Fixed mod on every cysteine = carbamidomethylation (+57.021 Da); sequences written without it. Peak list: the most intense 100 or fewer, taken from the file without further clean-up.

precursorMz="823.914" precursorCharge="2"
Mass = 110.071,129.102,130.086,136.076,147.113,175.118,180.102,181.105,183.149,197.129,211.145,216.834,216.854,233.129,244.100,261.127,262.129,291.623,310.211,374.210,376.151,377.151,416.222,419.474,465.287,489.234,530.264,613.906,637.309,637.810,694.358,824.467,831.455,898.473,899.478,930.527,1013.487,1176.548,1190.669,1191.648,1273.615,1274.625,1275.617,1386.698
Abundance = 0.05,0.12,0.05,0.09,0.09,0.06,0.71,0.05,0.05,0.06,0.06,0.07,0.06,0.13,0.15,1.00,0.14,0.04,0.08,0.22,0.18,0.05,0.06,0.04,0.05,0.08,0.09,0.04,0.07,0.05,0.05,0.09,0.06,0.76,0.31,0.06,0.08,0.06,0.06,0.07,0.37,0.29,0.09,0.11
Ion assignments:
| m/z | ion |
|---|---|
| 175.12 | y1 +R |
| 416.22 | y4 +GPS |
| 530.26 | y5 +N |
| 898.47 | y9 |
| 1013.49 | y10 +D |
| 1176.55 | y11 +Y |
| 1273.62 | y12 +P |
| 637.31 | y12^2+ |
| 1386.70 | y13 +L |
| 261.13 | b2 +IM[+15.9949] |
| 374.21 | b3 +L |
| 197.13 | b2-CH4SO |
| 310.21 | b3-CH4SO |
| 233.13 | a2 |
| 183.15 | internal-LP-CO |
| 211.15 | internal-LP |
| 376.15 | internal-PYD |
| 489.23 | internal-LPYD |
| 136.08 | imm. Y |
| 262.13 | b2 isotope |
| 377.15 | internal-PYD isotope |
| 637.81 | y12^2+ isotope |
| 899.48 | y9 isotope |
| 1274.63 | y12 isotope |
Best candidate: IM[+15.9949]LPYDPTGINGPSR, almost certain
Modified residues: oxidation on M2
Formula: C72H115N19O23S
Calculated mass: 1645.8134 Da
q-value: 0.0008
Observed mass: 1645.813 Da

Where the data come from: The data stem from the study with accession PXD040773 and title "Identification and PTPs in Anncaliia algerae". Material from Anncaliia algerae was analysed. The study sought new polar tube proteins of the microsporidian Anncaliia algerae. Polar tubes were purified from germinated spores, and their proteins were extracted in three ways (total extract, SDS extract, and sequential SDS then DTT extract) and identified by LC-MS/MS. Peptides were generated by digestion with trypsin. The spectra come from Q Exactive HF, and fragmentation was by HCD.